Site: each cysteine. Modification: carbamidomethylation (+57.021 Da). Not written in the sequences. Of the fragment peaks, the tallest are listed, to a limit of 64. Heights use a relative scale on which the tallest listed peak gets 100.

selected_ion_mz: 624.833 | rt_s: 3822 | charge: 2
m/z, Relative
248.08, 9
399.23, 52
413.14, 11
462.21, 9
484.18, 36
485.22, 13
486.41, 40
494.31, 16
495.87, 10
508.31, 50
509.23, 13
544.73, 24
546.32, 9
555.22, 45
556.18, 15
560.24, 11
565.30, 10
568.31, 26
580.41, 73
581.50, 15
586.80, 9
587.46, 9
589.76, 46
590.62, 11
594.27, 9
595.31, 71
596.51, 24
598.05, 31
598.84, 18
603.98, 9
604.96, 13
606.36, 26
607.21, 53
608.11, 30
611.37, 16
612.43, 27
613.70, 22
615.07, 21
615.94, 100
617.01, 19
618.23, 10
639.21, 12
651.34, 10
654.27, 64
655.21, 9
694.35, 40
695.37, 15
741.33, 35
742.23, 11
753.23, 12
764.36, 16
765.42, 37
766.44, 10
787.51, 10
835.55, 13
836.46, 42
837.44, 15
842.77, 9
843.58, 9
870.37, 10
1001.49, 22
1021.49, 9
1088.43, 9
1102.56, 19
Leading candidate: (+42.01)-AGGGQAAVSFLTK
Confidence: 99%
Could also be: none
Theoretical neutral mass: 1247.6510 Da | Matched intensity: 50% | Cleavages seen: 9 of 12 | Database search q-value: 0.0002
Fragment matches:
ion	m/z
y2	248.08
b5	413.14
b6	484.18
b6 13C	485.22
y4	508.31
y4 13C	509.23
b7	555.22
b7 13C	556.18
y12++	568.31
y5	595.31
y5 13C	596.51
parent-H2O++	615.94
b8	654.27
b8 13C	655.21
y6	694.35
y6 13C	695.37
b9	741.33
b9 13C	742.23
y7	765.42
y7 13C	766.44
y8	836.46
y8 13C	837.44
b10-H2O	870.37
b11	1001.49
y10	1021.49
b12	1102.56

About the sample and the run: Proteolysis: trypsin. The fragmentation method was CID. Fragments were measured at unit resolution, so match them within 0.5 m/z.